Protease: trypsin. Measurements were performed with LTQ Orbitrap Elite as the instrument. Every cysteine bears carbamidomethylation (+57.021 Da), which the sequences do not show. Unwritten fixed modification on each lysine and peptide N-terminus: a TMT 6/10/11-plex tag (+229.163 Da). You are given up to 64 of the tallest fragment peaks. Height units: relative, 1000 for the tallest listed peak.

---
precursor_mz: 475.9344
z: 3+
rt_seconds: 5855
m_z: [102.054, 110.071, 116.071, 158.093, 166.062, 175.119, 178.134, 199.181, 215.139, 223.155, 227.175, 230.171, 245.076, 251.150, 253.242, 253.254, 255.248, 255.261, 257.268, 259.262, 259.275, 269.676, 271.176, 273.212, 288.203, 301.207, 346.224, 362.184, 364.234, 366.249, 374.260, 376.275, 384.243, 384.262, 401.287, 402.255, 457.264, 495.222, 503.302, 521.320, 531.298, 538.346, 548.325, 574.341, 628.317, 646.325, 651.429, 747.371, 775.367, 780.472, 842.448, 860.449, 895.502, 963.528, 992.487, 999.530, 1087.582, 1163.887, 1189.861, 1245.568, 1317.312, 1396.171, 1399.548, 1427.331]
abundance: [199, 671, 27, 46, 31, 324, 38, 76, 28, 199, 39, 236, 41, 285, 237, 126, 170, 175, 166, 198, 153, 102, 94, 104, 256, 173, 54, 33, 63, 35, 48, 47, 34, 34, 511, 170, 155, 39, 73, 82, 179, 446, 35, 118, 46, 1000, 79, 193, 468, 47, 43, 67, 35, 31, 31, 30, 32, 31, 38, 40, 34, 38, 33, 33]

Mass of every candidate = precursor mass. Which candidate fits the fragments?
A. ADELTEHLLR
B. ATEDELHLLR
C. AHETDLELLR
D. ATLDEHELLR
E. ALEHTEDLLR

B

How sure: 0.99
Ions assigned: b4 (646.325) | Imm-H (110.071) | y3 (401.287) | b5 (775.367) | y4 (538.346) | y1 (175.119) | internal LH (251.150) | y2 (288.203) | whole tag (230.171) | internal LH-CO (223.155) | Imm-E (102.054) | a5 (747.371) | b3 (531.298) | b1 (301.207) | b2 (402.255) | a1 (273.212) | y4(2+) (269.676) | y2-NH3 (271.176) | y4-NH3 (521.320) | y5 (651.429) | internal LL-CO (199.181) | a3 (503.302) | internal LHL (364.234) | a2 (374.260) | y6 (780.472) | b4-H2O (628.317) | y1-NH3 (158.093) | internal ED (245.076) | internal LL (227.175) | internal DELH (495.222) | y7 (895.502) | y3-NH3 (384.262) | b2-H2O (384.243)